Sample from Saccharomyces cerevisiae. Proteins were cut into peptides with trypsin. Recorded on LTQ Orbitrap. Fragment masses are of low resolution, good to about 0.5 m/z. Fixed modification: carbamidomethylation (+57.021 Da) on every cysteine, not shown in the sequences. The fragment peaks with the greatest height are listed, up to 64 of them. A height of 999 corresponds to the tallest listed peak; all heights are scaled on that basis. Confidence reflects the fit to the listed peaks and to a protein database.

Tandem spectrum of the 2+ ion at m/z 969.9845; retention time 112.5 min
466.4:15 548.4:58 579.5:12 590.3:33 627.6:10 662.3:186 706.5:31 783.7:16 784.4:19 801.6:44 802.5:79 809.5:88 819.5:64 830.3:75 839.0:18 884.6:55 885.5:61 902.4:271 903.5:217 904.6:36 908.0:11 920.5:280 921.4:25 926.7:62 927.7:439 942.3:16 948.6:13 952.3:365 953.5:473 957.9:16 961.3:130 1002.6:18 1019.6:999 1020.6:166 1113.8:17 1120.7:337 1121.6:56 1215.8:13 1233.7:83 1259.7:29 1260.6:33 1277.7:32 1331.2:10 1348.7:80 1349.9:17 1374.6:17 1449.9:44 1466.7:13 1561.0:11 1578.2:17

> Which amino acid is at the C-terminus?
Lysine [K].

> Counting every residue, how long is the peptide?
16 residues in total.

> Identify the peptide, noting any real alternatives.
FDLNTDLTPLFNWNTK
Estimated probability: 99%
Close rivals: none

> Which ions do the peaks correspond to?
mz,ion
548.4,y4
662.3,y5
706.5,b6
801.6,b7-H2O
802.5,b7-NH3
809.5,y6
819.5,b7
902.4,b8-H2O
920.5,b8
921.4,b8 13C
961.3,precursor-H2O++
1019.6,y8
1020.6,y8 13C
1120.7,y9
1121.6,y9 13C
1215.8,y10-H2O
1233.7,y10
1259.7,b11-H2O
1260.6,b11-NH3
1277.7,b11
1348.7,y11
1349.9,y11 13C
1449.9,y12

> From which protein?
Signal peptidase complex subunit 3 (SPC3, Q12133), residues 76 to 91.

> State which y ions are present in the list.
y4, y5, y6, y8, y9, y10, y11 and y12.

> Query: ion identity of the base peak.
m/z 1019.6 is labelled y8, which refers to the last 8 residues (PLFNWNTK), charge 1+.